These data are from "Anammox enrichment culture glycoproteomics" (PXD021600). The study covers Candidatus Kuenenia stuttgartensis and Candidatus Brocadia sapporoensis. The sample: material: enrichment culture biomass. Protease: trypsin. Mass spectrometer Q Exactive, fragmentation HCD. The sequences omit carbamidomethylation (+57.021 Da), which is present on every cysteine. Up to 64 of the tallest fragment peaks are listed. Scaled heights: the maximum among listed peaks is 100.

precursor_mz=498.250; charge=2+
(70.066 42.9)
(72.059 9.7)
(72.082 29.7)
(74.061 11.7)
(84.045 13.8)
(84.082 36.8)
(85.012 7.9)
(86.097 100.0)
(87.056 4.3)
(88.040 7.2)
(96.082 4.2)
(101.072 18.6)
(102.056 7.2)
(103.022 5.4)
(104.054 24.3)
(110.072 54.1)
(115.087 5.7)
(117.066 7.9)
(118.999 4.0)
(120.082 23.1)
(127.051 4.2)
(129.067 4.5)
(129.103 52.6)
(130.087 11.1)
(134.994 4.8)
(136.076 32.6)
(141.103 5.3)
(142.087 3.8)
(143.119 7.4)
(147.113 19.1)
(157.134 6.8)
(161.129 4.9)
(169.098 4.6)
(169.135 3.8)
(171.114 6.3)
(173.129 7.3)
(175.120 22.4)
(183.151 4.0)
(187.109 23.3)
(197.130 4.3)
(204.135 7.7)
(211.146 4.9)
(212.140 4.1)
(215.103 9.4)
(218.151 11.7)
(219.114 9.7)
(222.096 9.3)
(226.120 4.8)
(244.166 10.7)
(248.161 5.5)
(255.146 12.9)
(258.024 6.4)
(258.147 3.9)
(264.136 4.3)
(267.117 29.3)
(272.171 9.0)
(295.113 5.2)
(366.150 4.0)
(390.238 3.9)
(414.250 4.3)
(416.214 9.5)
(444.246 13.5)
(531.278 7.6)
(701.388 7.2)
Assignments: 147.113 y(1) +K; 204.135 y(2) +G; 444.246 y(4) +PE[Methyl]; 531.278 y(5) +S; 701.388 y(7) +AV; 295.113 b(2) +MY; 366.150 b(3) +A; 129.103 y(1)-H2O; 130.087 y(1)-NH3; 187.109 y(2)-NH3; 267.117 a(2); 258.147 internal AVS; 70.066 Imm-P; 72.082 Imm-V; 84.082 Imm-K-NH3; 104.054 Imm-M; 136.076 Imm-Y
Best candidate: MYAVSPE[Methyl]GK
Confidence in the match: 0.70